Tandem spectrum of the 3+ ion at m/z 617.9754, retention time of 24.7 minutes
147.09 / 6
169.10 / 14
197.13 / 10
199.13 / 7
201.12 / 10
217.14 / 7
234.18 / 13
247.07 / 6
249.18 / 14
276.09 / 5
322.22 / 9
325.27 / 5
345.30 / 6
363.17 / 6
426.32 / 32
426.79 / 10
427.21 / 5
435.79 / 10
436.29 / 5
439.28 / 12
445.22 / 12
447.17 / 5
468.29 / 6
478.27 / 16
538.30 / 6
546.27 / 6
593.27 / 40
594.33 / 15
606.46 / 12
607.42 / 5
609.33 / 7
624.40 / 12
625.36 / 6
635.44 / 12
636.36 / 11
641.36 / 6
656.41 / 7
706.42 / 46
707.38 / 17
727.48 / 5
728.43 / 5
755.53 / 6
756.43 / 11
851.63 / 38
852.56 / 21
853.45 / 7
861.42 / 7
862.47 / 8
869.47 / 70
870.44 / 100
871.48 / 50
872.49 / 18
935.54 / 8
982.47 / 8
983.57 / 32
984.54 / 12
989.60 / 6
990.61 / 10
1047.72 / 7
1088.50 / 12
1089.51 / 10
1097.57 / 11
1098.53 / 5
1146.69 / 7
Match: KPVTPTMDIYLDDESK, 99%
Modifications: none; Formula: C81H130N18O29S; Theoretical neutral mass: 1850.8972 Da; Error: +3.9 ppm; Intensity explained: 62%; Cleavages seen: 13 of 15; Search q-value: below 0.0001; Taxon: Nitrosopumilus maritimus
Matched peaks:
870.44 b8
869.47 y7
871.48 b8 iso1
706.42 y6
593.27 y5
426.32 b4
983.57 b9
707.38 y6 iso1
478.27 y4
594.33 y5 iso1
234.18 y2
984.54 b9 iso1
624.40 b6
1097.57 y9
426.79 b8-H2O 2+
435.79 b8 2+
982.47 y8
862.47 y15 2+
1146.69 b10
217.14 y2-NH3
656.41 y11-H2O 2+
147.09 y1
363.17 y3
345.30 y3-H2O
625.36 b6 iso1
1098.53 y9 iso1
325.27 b3
727.48 a7

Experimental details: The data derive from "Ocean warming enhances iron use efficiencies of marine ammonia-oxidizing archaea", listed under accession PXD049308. The sample analysed here came from Nitrosopumilus maritimus SCM1. Sample conditions: strain: SCM1; material: whole cells; medium: trace metal clean medium with 1 mM ammonia. The peptides come from proteins digested with trypsin. For these measurements the instrument was Orbitrap Fusion. MS2 resolution: low (0.5 m/z tolerance).